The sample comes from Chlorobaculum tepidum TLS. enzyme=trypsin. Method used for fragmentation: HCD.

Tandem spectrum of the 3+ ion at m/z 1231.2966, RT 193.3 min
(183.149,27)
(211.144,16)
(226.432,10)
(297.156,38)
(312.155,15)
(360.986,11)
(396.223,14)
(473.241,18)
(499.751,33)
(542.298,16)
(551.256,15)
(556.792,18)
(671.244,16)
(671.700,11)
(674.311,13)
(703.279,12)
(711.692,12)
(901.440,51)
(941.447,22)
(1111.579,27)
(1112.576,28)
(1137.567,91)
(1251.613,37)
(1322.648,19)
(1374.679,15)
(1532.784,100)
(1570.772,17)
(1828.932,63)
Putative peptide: LPLNSFDNPIFDLTLYPAQPLANPVYNINFDR, 90%
Monoisotopic mass: 3690.8722 Da
Precursor error: -1.2 ppm
Intensity explained: 78%
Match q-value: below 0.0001
Order not fixed by the main ion series: L1-P2, L3-N8, P9-I10, F11-Y16, P17-Q19, P20-L21, P24-V25, Y26-I28, N29-R32
Interpreted peaks: 183.15 -> a2 | 211.14 -> b2 | 297.16 -> PAQ internal | 396.22 -> PLAN internal | 473.24 -> PIFD internal | 551.26 -> y4 | 674.31 -> PLNSFD internal | 901.44 -> b8 | 941.45 -> y7 | 1111.58 -> b10 | 1112.58 -> b10 iso1 | 1137.57 -> y9 | 1251.61 -> y10 | 1322.65 -> y11 | 1532.78 -> y13 | 1570.77 -> b14-NH3 | 1828.93 -> y16